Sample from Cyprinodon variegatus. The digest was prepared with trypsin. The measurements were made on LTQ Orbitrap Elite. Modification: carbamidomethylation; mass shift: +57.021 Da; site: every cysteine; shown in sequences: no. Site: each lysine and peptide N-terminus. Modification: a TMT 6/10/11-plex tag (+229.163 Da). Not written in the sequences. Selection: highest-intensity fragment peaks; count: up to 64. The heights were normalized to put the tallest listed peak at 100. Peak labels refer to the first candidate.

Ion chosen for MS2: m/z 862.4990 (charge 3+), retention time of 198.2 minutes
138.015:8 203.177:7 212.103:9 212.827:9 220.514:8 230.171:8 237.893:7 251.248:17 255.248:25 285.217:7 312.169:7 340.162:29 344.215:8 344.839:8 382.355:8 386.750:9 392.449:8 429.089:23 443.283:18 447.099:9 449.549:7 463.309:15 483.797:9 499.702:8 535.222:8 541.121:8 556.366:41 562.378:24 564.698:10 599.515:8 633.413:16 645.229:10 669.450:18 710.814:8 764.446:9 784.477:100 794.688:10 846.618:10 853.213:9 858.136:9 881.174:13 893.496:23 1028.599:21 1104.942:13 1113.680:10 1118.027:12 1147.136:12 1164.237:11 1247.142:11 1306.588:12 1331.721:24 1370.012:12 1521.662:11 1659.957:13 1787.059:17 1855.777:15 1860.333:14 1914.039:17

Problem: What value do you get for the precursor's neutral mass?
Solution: Neutral mass: 2584.475 Da; formula: (m/z − 1.00728) × 3.

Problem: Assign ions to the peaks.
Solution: 463.309 [y2]; 562.378 [y3]; 633.413 [y4]; 893.496 [y6]; 1331.721 [y12]; 344.215 [b1]; 443.283 [b2]; 556.366 [b3]; 669.450 [b4]; 784.477 [b5]; 1028.599 [b7]; 212.103 [PGG internal]; 340.162 [PGGGA internal]; 230.171 [tag ion]

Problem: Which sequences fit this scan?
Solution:
1) NVLLDPFLLPGGGAVEMAVSK	near certain

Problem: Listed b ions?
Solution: b1, b2, b3, b4, b5 and b7.

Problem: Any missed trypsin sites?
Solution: No.

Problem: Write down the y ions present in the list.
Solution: y2, y3, y4, y6 and y12.

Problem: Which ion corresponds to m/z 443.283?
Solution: That peak, m/z 443.283, is b2: the first 2 residues (NV), charge 1+.